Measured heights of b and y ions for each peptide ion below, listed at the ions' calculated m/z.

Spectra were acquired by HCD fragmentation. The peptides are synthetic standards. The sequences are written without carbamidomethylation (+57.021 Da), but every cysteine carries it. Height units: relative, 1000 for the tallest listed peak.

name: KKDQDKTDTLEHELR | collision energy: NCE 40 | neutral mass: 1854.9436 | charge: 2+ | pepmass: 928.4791
ProductMz  height  Annotation
175.119  640  y1
257.197  242  b2
288.203  831  y2
417.246  201  y3
500.283  69  b4
554.305  893  y4
615.310  262  b5
621.328  60  y10(2+)
678.841  44  y11(2+)
683.347  314  y5
743.405  83  b6
796.431  234  y6
800.384  64  y13(2+)
864.432  74  y14(2+)
897.479  1000  y7
959.479  44  b8
1012.506  529  y8
1113.553  788  y9
1241.648  446  y10
1302.654  45  b11
1356.675  260  y11
1484.734  98  y12
1599.761  114  y13

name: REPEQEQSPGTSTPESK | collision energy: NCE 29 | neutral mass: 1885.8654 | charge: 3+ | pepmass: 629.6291
ProductMz  height  Annotation
147.113  94  y1
234.145  170  y2
286.151  151  b2
320.656  78  b5(2+)
385.177  228  b6(2+)
452.225  943  y9(2+)
460.240  260  y4
492.723  488  b8(2+)
495.741  208  y10(2+)
512.246  198  b4
620.284  226  b11(2+)
624.291  222  y12(2+)
640.305  361  b5
648.320  131  y6
769.348  274  b6
806.389  209  y8
897.406  309  b7
903.442  1000  y9
984.438  566  b8
990.474  289  y10

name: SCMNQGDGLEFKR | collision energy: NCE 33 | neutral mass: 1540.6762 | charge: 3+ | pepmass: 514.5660
ProductMz  height  Annotation
175.119  454  y1
248.070  1000  b2
290.166  55  y4(2+)
303.214  123  y2
346.708  65  y5(2+)
375.219  337  y6(2+)
432.732  56  y7(2+)
450.282  439  y3
461.243  320  y8(2+)
525.272  180  y9(2+)
579.325  683  y4
582.294  354  y10(2+)
647.814  399  y11(2+)
692.409  79  y5
727.829  49  y12(2+)
749.430  632  y6
864.457  271  y7
921.479  856  y8
1049.537  190  y9
1163.580  51  y10

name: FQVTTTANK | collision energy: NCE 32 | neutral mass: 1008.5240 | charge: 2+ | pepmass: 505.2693
ProductMz  height  Annotation
147.113  38  y1
261.156  192  y2
276.134  865  b2
318.172  14  y6(2+)
332.193  116  y3
375.203  71  b3
431.735  13  y8(2+)
433.241  141  y4
476.250  5  b4
534.288  164  y5
635.336  581  y6
734.404  1000  y7
862.463  76  y8

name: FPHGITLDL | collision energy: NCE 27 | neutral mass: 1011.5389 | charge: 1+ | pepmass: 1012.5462
ProductMz  height  Annotation
382.187  182  b3
439.209  114  b4
552.293  203  b5
631.366  40  y6
653.341  88  b6
766.425  187  b7
768.425  1000  y7
865.478  113  y8
881.452  158  b8

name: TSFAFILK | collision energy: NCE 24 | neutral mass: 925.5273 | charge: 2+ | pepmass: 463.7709
ProductMz  height  Annotation
147.113  125  y1
189.087  612  b2
260.197  67  y2
336.155  45  b3
369.731  159  y6(2+)
373.281  32  y3
407.193  81  b4
413.247  61  y7(2+)
520.349  118  y4
591.386  360  y5
667.345  33  b6
738.455  1000  y6
825.487  273  y7